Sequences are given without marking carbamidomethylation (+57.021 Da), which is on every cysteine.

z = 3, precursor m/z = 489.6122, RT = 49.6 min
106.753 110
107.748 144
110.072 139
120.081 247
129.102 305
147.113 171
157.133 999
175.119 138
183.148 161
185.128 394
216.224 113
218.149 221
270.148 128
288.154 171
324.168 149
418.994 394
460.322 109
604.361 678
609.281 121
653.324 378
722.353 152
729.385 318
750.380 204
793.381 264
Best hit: VSHITDPISSLVAK
P(correct): 90%
Competing matches: none in contention
PTMs: none
Theoretical neutral mass: 1465.8140 Da
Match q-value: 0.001
Protein match: Histone acetyltransferase ESA1 (ASPBRDRAFT_71649, A0A1L9UV75)
Species: Aspergillus brasiliensis
Measured neutral mass: 1465.815 Da
Stretches of unproven order: V1-H3, I4-D6, S9-V12
Annotation:
* 147.11 = y1 +K
* 218.15 = y2 +A
* 604.36 = y6
* 324.17 = b3 +VSH
* 653.32 = b6 +ITD
* 750.38 = b7 +P
* 129.10 = y1-H2O
* 288.15 = internal ISS
* 110.07 = imm(H)

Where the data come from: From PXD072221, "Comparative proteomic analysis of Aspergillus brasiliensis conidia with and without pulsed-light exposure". Sample source (organism): Aspergillus brasiliensis CBS 101740. The sample: strain: CBS 101740; material: conidia; treatment: untreated control; dose: 0 J/cm2. Proteolysis: trypsin. The instrument was Q Exactive HF.